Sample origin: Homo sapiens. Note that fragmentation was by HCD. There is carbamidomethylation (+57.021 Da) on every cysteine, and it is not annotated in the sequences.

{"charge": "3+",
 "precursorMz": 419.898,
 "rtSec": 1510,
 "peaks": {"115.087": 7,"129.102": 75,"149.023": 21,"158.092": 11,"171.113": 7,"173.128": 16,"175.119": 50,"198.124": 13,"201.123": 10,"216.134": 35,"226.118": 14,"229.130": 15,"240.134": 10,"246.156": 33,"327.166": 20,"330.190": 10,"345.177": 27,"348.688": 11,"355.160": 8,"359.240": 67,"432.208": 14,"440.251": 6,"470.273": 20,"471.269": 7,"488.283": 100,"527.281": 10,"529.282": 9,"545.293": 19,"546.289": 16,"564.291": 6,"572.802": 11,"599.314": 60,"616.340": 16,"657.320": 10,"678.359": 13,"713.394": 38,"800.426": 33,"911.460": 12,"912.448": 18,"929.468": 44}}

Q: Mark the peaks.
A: y(1) (175.119); y(2) (246.156); y(3) (359.240); y(4) (488.283); y(5) (616.340); y(6) (713.394); y(7) (800.426); y(8) (929.468); y(9)++ (529.282); y(10)++ (572.802); b(2) (201.123); b(5) (545.293); y(1)-NH3 (158.092); y(2)-NH3 (229.130); y(4)-H2O (470.273); y(5)-NH3 (599.314); y(6)-NH3++ (348.688); y(8)-H2O (911.460); y(8)-NH3 (912.448); y(10)-NH3++ (564.291); b(4)-H2O (440.251); b(5)-H2O (527.281); a(2) (173.128); internal-PQ-CO (198.124); internal-SK (216.134); internal-PQ (226.118); internal-SKE-H2O (327.166); internal-SKE (345.177); internal-PQE (355.160); internal-SKES (432.208)

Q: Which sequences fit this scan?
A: ISKESPQEIAR
Chance of being right: 0.99

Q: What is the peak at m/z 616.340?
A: The ion y(5) accounts for m/z 616.340: the last 5 residues (QEIAR), charge 1+.